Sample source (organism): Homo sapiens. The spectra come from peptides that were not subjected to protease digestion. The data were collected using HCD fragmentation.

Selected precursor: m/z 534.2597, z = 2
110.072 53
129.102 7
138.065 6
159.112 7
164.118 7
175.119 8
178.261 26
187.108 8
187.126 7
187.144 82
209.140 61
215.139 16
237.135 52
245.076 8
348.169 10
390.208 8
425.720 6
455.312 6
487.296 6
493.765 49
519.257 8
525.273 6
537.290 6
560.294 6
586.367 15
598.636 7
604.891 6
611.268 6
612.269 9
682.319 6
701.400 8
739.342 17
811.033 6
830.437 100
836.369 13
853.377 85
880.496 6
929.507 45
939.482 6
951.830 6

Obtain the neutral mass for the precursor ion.
1066.505 Da; that is (m/z − 1.00728) times 2.

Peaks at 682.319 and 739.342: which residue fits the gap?
Difference 57.023, in line with glycine (G) (residue mass 57.021).

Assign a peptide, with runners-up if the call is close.
#1 TINGYEGTGR	very strong

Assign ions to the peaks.
y(1) 175.119
y(4) 390.208
y(5) 519.257
y(6) 682.319
y(7) 739.342
y(8) 853.377
b(2) 215.139
b(8) 836.369
a(2) 187.144

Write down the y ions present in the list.
y1, y4, y5, y6, y7 and y8.

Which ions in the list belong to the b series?
b2 and b8.

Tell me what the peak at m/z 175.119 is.
The peak at m/z 175.119 belongs to y(1), i.e. the last residue (R), charge 1+.

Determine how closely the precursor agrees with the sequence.
theoretical_mz=534.2594; error=+0.5 ppm.